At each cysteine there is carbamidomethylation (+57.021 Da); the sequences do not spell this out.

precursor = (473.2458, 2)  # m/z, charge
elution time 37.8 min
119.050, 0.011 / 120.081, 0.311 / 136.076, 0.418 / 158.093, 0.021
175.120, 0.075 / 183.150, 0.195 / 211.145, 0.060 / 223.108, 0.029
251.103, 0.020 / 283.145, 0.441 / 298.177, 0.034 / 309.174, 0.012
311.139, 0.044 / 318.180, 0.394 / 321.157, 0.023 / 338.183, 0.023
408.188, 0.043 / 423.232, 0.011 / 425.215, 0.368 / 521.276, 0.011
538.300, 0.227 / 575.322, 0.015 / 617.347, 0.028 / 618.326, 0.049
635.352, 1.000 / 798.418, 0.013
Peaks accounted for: y1 +R 175.120, y2 +Y 338.183, y3 +S 425.215, y4 +I 538.300, y5 +P 635.352, y5 2+ 318.180, y6 +Y 798.418, b2 +FY 311.139, b3 +P 408.188, b4 +I 521.276, y1-NH3 158.093, y2-NH3 321.157, y5-H2O 617.347, y5-NH3 618.326, y5-H2O 2+ 309.174, a2 283.145, PI-CO internal 183.150, PI internal 211.145, SY-CO internal 223.108, SY internal 251.103, PIS internal 298.177, imm. F 120.081, imm. Y 136.076
Best hit: FYPISYR
Estimated probability: 0.99
Modified residues: none; Molecular formula: C47H64N10O11; Calculated monoisotopic mass: 944.4756 Da; Intensity explained: 99%; Residues the ladder does not order: none

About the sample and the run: The sample was taken from Homo sapiens. enzyme=trypsin. Ion dissociation was performed by HCD.